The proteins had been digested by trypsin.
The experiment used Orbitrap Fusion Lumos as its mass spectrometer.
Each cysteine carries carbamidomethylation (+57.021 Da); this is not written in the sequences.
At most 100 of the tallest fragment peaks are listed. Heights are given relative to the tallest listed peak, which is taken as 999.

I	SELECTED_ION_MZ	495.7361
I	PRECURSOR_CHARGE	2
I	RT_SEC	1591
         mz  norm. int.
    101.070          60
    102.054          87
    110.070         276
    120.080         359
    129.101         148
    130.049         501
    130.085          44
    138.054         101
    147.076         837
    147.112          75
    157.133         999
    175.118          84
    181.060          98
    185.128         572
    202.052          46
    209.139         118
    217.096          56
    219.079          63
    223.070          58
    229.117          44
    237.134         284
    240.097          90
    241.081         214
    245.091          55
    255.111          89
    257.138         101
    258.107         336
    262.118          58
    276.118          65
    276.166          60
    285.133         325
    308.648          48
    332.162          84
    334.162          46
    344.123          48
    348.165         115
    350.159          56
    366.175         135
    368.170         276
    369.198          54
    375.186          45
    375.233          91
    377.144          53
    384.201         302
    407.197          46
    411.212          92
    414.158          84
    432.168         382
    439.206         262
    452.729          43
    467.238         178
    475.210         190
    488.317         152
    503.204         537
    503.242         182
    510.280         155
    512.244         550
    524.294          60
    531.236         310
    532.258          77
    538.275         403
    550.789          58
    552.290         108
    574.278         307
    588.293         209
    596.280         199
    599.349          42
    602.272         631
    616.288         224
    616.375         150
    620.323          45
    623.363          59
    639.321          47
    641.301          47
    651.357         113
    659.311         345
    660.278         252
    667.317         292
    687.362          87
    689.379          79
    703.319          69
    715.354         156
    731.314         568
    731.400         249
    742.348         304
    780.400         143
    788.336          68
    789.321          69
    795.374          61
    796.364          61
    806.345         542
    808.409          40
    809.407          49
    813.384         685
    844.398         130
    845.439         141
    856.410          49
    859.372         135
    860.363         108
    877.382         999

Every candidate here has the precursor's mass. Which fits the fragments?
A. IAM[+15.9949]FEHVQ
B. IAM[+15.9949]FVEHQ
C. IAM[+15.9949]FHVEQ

Final answer: C, IAM[+15.9949]FHVEQ. b and y ions matched to peaks: 9 for A, 9 for B and 13 for C.

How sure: 99%
Assigned peaks: 101.07 = imm. Q, 102.05 = imm. E, 110.07 = imm. H, 120.08 = imm. F, 130.05 = y(1)-NH3, 147.08 = y(1), 157.13 = a(2), 185.13 = b(2), 209.14 = int(HV-CO), 219.08 = int(AM[+15.9949]), 229.12 = int(VE), 237.13 = int(HV), 257.14 = int(FH-CO), 258.11 = y(2)-H2O, 276.12 = y(2), 285.13 = int(FH), 308.65 = b(5)++, 332.16 = b(3), 348.17 = int(HVE-H2O), 366.18 = int(HVE), 375.19 = y(3), 384.20 = int(FHV), 432.17 = int(M[+15.9949]FH), 503.20 = int(AM[+15.9949]FH), 512.24 = y(4), 531.24 = int(M[+15.9949]FHV), 552.29 = b(5)-CH4SO, 588.29 = a(5), 616.29 = b(5), 641.30 = y(5)-H2O, 651.36 = b(6)-CH4SO, 659.31 = y(5), 687.36 = a(6), 715.35 = b(6), 742.35 = y(6)-CH4SO, 780.40 = b(7)-CH4SO, 788.34 = y(6)-H2O, 789.32 = y(6)-NH3, 806.35 = y(6), 813.38 = y(7)-CH4SO, 844.40 = b(7), 859.37 = y(7)-H2O, 860.36 = y(7)-NH3, 877.38 = y(7)